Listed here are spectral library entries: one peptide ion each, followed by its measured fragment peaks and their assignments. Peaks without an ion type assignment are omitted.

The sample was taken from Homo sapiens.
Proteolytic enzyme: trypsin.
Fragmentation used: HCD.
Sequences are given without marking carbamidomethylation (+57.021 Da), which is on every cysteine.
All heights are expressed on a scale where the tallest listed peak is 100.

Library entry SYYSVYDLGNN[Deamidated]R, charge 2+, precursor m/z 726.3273
136.076 : 100 Y immonium
175.119 : 25 y1
201.123 : 19 internal DL-CO
223.107 : 72 a2
229.118 : 10 internal DL
251.102 : 59 b2
290.146 : 12 y2
414.166 : 12 b3
461.209 : 13 y4
483.181 : 13 b4-H2O
574.298 : 20 y5
689.327 : 17 y6
852.382 : 52 y7
951.454 : 20 y8
1038.491 : 27 y9
1201.556 : 17 y10
Match confidence: good

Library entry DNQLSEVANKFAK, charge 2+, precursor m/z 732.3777
101.071 : 43 Q immonium
120.081 : 29 F immonium
129.102 : 53 y1-H2O
130.086 : 21 y1-NH3
147.113 : 34 y1
201.123 : 15 y2-NH3
230.077 : 39 b2
341.108 : 22 b3-NH3
358.135 : 73 b3
365.218 : 15 y3
471.218 : 23 b4
608.836 : 8 y11-H2O(2+)
609.333 : 13 y11-NH3(2+)
678.394 : 30 y6
777.460 : 25 y7
906.500 : 17 y8
976.505 : 17 y9-NH3
993.533 : 100 y9
1106.614 : 27 y10
Match confidence: firm

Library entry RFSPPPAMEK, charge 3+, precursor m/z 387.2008
120.081 : 5 F immonium
129.103 : 11 y1-H2O
130.086 : 4 y1-NH3
141.102 : 4 internal PA-CO
147.112 : 7 y1
169.097 : 9 internal PA
244.635 : 3 b4(2+)
258.144 : 4 y2-H2O
261.090 : 3 internal ME
300.137 : 8 internal PAM
304.177 : 4 b2
363.212 : 17 a3
373.198 : 16 b3-H2O
391.207 : 100 b3
407.196 : 9 y3
429.180 : 8 internal PAME
478.234 : 11 y4
488.261 : 3 b4
575.282 : 50 y5
672.338 : 15 y6
Match confidence: firm

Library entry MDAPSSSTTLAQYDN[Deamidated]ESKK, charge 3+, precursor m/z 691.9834
129.103 : 9 y1-H2O
147.113 : 5 y1
157.097 : 5 internal PS-CO
185.092 : 7 internal PS
219.080 : 23 a2
247.075 : 100 b2
318.112 : 35 b3
362.240 : 11 y3
491.284 : 8 y4
586.281 : 22 y16(3+)
606.310 : 17 y5
721.338 : 14 y6
786.874 : 11 y14(2+)
787.376 : 11 y14(2+) 13C
830.390 : 23 y15(2+)
869.907 : 6 y16-H2O(2+)
870.409 : 7 y16-NH3(2+)
878.918 : 67 y16(2+)
884.399 : 30 y7
914.436 : 23 y17(2+)
971.947 : 8 y18(2+)
995.437 : 11 y8-NH3
1012.461 : 17 y8
1083.498 : 45 y9
1196.581 : 15 y10
1297.631 : 15 y11
1398.681 : 7 y12
1485.704 : 6 y13
Match confidence: firm

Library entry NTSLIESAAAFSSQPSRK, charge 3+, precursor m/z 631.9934
120.081 : 21 F immonium
143.082 : 32 internal AA
173.128 : 15 internal SL-CO
188.103 : 62 a2
198.087 : 13 b2-H2O
199.071 : 24 b2-NH3
201.123 : 21 internal SL
215.140 : 12 internal IE-CO
216.098 : 96 b2
243.134 : 14 internal IE
285.119 : 48 b3-H2O
314.208 : 11 internal SLI
398.203 : 26 b4-H2O
468.747 : 12 y8(2+)
487.299 : 90 y4
539.785 : 18 y10(2+)
575.304 : 14 y11(2+)
615.360 : 19 y5
618.821 : 56 y12(2+)
626.321 : 14 precursor-NH3(3+)
674.335 : 22 y13-H2O(2+)
683.342 : 94 y13(2+)
702.390 : 39 y6
739.883 : 100 y14(2+)
789.421 : 89 y7
796.425 : 49 y15(2+)
839.941 : 88 y16(2+)
936.488 : 93 y8
1007.528 : 67 y9
1078.562 : 57 y10
1149.596 : 24 y11
1236.638 : 36 y12
1365.669 : 24 y13
Match confidence: firm